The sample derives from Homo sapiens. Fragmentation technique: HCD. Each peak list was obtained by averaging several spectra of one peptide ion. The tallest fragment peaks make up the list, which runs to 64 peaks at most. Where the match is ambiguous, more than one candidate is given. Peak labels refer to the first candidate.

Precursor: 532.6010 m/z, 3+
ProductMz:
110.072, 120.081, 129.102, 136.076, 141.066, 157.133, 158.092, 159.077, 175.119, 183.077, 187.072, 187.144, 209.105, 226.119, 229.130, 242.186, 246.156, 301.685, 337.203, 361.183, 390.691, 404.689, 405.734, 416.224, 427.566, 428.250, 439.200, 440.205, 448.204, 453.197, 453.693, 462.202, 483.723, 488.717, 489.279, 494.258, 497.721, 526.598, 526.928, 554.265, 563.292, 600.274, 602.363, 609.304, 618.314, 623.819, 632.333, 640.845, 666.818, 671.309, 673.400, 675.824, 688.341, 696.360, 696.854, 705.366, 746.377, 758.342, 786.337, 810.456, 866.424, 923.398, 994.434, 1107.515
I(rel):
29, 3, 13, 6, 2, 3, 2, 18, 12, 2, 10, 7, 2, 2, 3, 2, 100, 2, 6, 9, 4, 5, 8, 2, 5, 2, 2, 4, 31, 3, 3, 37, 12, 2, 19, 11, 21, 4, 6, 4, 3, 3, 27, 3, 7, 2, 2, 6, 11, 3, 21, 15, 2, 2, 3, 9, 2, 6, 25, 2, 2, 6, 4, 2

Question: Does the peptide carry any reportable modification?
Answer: No reportable modification.

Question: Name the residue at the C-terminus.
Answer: Arginine (R)

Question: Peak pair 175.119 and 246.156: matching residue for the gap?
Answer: The match is alanine (A): gap 71.037, residue mass 71.037.

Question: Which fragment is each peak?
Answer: 175.119 is y_1 +R; 246.156 is y_2 +A; 361.183 is y_3 +D; 489.279 is y_4 +K; 602.363 is y_5 +L; 301.685 is y_5++; 673.400 is y_6 +A; 337.203 is y_6++; 810.456 is y_7 +H; 405.734 is y_7++; 640.845 is y_11++; 427.566 is y_11+++; 705.366 is y_12++ +E; 494.258 is y_13+++ +A; 187.072 is b_2 +DA; 600.274 is b_5 +EQR; 786.337 is b_7 +GE; 923.398 is b_8 +H; 462.202 is b_8++; 994.434 is b_9 +A; 497.721 is b_9++; 1107.515 is b_10 +L; 554.265 is b_10++; 618.314 is b_11++ +K; 675.824 is b_12++ +D; 158.092 is y_1-NH3; 229.130 is y_2-NH3; 632.333 is y_11-NH3++; 696.360 is y_12-H2O++; 696.854 is y_12-NH3++; 453.197 is b_8-H2O++; 453.693 is b_8-NH3++; 488.717 is b_9-H2O++; 609.304 is b_11-H2O++; 666.818 is b_12-H2O++; 159.077 is a_2; 758.342 is a_7; 526.598 is parent-H2O+++; 526.928 is parent-NH3+++; 209.105 is internal-HA; 242.186 is internal-LK; 428.250 is internal-ALKD; 110.072 is imm(H)

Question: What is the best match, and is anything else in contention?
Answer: DAEQRGEHALKDAR (confidence 99%)